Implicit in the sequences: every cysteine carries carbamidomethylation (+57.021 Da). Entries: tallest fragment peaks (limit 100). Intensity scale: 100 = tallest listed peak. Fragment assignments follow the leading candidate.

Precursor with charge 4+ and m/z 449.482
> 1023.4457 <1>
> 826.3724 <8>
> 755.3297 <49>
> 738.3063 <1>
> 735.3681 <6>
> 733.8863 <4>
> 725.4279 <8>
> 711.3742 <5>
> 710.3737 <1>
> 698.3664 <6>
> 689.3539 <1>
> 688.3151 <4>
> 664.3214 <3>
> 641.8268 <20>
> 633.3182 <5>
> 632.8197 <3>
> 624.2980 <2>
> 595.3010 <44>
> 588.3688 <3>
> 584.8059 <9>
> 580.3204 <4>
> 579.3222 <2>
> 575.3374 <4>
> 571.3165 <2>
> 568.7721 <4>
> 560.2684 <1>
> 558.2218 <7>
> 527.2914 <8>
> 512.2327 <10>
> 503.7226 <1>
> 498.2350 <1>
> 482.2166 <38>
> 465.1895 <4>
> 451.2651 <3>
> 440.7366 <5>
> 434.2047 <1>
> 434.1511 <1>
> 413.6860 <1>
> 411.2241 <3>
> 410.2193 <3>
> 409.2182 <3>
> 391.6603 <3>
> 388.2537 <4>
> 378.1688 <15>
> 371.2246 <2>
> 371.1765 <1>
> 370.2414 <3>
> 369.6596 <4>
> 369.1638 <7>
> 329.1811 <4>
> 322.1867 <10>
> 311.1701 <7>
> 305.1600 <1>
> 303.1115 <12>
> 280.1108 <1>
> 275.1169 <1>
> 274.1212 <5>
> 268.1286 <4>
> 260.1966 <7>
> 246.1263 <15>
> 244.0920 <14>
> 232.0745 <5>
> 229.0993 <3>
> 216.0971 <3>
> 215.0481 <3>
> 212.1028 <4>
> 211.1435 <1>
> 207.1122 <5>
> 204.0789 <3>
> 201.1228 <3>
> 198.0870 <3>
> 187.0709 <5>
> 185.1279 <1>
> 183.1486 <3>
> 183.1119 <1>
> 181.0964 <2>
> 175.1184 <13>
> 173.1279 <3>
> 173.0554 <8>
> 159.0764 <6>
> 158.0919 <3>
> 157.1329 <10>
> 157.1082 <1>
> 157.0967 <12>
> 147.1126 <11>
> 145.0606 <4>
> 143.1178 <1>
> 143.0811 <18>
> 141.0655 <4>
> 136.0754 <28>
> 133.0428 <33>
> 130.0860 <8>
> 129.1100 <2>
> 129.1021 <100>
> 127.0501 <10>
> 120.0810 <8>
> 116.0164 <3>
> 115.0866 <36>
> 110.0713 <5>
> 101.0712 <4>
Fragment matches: [(101.0712, "imm(Q)"), (110.0713, "imm(H)"), (129.1021, "a2"), (130.0860, "y1-NH3"), (147.1126, "y1"), (157.0967, "b2"), (244.0920, "int GDA"), (260.1966, "y2"), (311.1701, "int SIQ-H2O"), (329.1811, "int SIQ"), (370.2414, "y3-H2O"), (371.2246, "y3-NH3"), (388.2537, "y3"), (527.2914, "y9++"), (584.8059, "y10++"), (588.3688, "y5"), (632.8197, "y11-H2O++"), (633.3182, "y11-NH3++"), (641.8268, "y11++"), (698.3664, "y12++"), (725.4279, "y6"), (733.8863, "y13++")]
Best hit: GVGDAINN[+0.9840]GRDHSIQIK (0.98)
Calculated mass: 1793.9020 Da
Matched intensity: 31%
Backbone bonds with an ion: 11 of 16
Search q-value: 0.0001
Observed mass: 1793.899 Da

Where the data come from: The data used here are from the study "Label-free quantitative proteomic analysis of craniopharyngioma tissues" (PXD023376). The sample comes from Homo sapiens. Recorded for this sample: material: tumor tissue; clinical group: adamantinomatous craniopharyngioma. Protease used: trypsin. MS2 spectra: HCD, acquired on Q Exactive Plus.